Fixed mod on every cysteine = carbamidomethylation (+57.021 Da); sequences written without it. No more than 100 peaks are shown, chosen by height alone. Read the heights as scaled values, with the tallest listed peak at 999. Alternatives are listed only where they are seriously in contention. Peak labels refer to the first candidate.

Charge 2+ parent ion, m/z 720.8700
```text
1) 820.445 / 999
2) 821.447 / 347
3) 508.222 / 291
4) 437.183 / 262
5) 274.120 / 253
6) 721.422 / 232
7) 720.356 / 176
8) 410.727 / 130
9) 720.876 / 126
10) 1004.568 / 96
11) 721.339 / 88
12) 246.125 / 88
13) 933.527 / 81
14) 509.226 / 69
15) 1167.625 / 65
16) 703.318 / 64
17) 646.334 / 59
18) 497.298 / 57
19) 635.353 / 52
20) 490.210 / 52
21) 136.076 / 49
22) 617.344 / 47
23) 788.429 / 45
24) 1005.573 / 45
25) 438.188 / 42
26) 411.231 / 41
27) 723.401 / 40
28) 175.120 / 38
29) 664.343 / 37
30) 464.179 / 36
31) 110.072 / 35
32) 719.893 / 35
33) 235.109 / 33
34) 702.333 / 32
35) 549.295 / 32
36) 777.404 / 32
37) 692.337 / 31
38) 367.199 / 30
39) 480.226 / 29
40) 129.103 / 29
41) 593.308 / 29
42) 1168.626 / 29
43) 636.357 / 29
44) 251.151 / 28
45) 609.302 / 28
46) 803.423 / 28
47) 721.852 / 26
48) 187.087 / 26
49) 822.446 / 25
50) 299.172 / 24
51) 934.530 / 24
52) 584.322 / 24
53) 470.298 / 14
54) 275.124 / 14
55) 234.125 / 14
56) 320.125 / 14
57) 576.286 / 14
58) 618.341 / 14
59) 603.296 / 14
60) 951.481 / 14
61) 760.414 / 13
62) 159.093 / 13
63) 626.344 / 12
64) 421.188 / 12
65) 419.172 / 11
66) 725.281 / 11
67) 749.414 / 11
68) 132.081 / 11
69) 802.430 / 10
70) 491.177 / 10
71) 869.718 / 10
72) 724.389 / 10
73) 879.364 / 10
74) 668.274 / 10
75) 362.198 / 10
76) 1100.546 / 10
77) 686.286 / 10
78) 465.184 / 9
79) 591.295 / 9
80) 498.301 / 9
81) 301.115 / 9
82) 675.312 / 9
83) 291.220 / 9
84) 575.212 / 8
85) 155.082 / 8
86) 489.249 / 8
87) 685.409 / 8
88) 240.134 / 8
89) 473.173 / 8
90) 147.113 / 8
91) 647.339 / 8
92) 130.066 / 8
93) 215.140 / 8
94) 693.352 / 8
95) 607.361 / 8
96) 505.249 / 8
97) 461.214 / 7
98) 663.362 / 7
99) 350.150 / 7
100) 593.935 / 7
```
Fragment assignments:
- 820.445: y7
- 821.447: y7 iso1
- 508.222: b4
- 437.183: b3
- 274.120: b2
- 410.727: y7^2+
- 720.876: p^2+
- 1004.568: y9
- 246.125: a2
- 933.527: y8
- 509.226: b4 iso1
- 1167.625: y10
- 646.334: internal PPEHGK
- 497.298: y4
- 490.210: b4-H2O
- 136.076: imm(Y)
- 1005.573: y9 iso1
- 438.188: b3 iso1
- 411.231: y7^2+ iso1
- 723.401: y6
- 175.120: y1
- 110.072: imm(H)
- 235.109: internal YA
- 480.226: a4
- 1168.626: y10 iso1
- 803.423: y7-NH3
- 822.446: y7 iso2
- 934.530: y8 iso1
- 584.322: y10^2+
- 275.124: b2 iso1
- 603.296: b5-H2O
- 159.093: imm(W)
- 626.344: y5
- 421.188: internal WYA
- 419.172: b3-H2O
- 802.430: y7-H2O
- 362.198: y6^2+
- 498.301: y4 iso1
- 647.339: internal PPEHGK iso1
- 461.214: internal PPEH
- 350.150: internal WY
Peptide candidates:
1. SWYAIPPEHGKR, fairly high, 90%
Chemical formula: C67H97N19O17 | Error: -3.8 ppm | Bond coverage: 8 of 11 | Order taken from the database: S1-W2, H9-K11

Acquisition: Biological source: Homo sapiens. Cleavage enzyme: trypsin. Dissociation method: HCD.